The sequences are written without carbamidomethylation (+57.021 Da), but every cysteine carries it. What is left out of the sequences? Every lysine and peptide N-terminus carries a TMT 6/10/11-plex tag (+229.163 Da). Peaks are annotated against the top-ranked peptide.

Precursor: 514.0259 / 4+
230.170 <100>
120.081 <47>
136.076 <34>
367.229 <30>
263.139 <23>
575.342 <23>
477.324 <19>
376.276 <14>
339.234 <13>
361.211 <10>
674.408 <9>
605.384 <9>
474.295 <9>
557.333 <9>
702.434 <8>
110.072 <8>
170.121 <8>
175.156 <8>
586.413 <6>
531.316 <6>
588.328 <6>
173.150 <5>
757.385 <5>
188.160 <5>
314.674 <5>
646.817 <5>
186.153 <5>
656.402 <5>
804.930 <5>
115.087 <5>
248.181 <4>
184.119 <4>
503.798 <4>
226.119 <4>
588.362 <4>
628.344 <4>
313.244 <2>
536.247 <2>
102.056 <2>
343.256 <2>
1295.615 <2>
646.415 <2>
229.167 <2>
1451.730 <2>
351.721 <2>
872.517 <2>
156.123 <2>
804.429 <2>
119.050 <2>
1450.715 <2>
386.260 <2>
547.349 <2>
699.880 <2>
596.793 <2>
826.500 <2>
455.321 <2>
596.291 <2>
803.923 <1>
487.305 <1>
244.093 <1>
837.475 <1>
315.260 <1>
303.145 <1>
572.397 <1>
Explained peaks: 230.170 (intact tag), 120.081 (immonium F), 136.076 (immonium Y), 367.229 (b1), 263.139 (y2), 339.234 (a1), 110.072 (immonium H), 757.385 (b4), 314.674 (b3^2+), 184.119 (b1^2+), 628.344 (b3), 102.056 (immonium E), 596.793 (b7^2+ iso1), 596.291 (b7^2+)
Sequence: HFNEYRDELKPF
Probability: 50%
Alternative assignments: anything else (50%)
Measured neutral mass: 2052.074 Da

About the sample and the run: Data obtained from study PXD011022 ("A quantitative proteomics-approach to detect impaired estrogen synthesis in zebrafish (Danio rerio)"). The analysed material came from Danio rerio. Experimental condition: material: liver; time: 21 days exposure. Protein digestion was performed with trypsin. MS instrument: Q Exactive.